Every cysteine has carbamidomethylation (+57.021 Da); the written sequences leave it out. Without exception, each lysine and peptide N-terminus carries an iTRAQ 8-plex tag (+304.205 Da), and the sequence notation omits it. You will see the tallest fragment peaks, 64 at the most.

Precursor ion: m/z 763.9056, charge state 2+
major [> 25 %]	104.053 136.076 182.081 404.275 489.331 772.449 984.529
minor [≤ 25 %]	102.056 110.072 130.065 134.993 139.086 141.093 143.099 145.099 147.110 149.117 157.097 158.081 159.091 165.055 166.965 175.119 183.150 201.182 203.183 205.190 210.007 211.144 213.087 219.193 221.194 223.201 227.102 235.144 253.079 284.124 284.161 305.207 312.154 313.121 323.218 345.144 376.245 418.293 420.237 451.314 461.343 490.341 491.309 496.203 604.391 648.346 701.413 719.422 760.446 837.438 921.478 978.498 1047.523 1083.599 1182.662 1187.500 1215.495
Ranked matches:
1) ALPDAPDVVYY (99%)
Modifications: only the fixed ones
Calculated mass: 1525.7971 Da
Matched intensity: 42%
Backbone bonds with an ion: 8 of 10
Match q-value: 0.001
Protein: Putative sideroflexin 1,2,3 (C7M84_000982, A0A3R7ME99)
Residues: 210-220
Protein's organism: Penaeus vannamei
Stretches of unproven order: P3-D4, P6-D7
Marked peaks:
y1 182.081
y2 345.144
b1 376.245
b2 489.331
b4 701.413
b5 772.449
b7 984.529
b8 1083.599
b9 1182.662
a2 461.343
int PDA 284.124
int PDV 312.154
int PDAPD 496.203
imm Y 136.076

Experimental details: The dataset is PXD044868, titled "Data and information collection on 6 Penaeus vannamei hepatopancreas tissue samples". Taxonomy: Penaeus vannamei. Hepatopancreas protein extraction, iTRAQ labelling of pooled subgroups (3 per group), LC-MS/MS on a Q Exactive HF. Conditions of this sample: material: hepatopancreas; treatment: white spot syndrome virus infection; time: 12 h post infection. The peptides come from proteins digested with trypsin. Source instrument: Q Exactive HF.